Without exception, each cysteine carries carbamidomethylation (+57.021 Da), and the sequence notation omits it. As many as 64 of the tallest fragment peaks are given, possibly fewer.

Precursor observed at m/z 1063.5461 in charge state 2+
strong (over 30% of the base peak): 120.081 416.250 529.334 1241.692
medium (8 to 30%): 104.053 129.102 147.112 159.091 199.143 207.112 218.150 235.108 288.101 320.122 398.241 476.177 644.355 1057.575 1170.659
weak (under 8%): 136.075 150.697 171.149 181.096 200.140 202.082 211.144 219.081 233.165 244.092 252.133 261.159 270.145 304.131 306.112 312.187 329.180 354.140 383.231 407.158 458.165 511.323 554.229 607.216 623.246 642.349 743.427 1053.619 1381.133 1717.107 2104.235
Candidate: MSSFGDFIALSNIVDLPTAK (0.99)
Mods: none | Molecular formula: C96H152N22O30S | Error: +0.5 ppm | Intensity explained: 80% | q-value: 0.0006 | Protein match: Bifunctional phosphoribosylaminoimidazolecarboxamide formyltransferase/IMP cyclohydrolase (DASC09_018750, A0AAV5QJJ6) | Residues: 308-327 | Precursor neutral mass: 2125.078 Da | Stretches of unproven order: M1-S2, F4-I8, S11-I13, P17-T18
Matched peaks: [(147.112, "y(1)+"), (218.150, "y(2)+"), (416.250, "y(4)+"), (529.334, "y(5)+"), (644.355, "y(6)+"), (743.427, "y(7)+"), (1057.575, "y(10)+"), (1170.659, "y(11)+"), (1241.692, "y(12)+"), (219.081, "b(2)+"), (306.112, "b(3)+"), (129.102, "y(1)-H2O+"), (200.140, "y(2)-H2O+"), (398.241, "y(4)-H2O+"), (511.323, "y(5)-H2O+"), (288.101, "b(3)-H2O+"), (607.216, "b(6)-H2O+"), (202.082, "internal-SN"), (207.112, "internal-SF-CO"), (211.144, "internal-LP"), (233.165, "internal-FI-CO"), (235.108, "internal-SF"), (252.133, "internal-PTA-H2O"), (261.159, "internal-FI"), (270.145, "internal-PTA"), (320.122, "internal-FGD"), (407.158, "internal-SFGD"), (104.053, "Imm-M"), (120.081, "Imm-F")]

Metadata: The peptides result from digestion with trypsin. The data come from Q Exactive. Where isotope peaks gave a fragment's charge, it was converted to its singly charged m/z.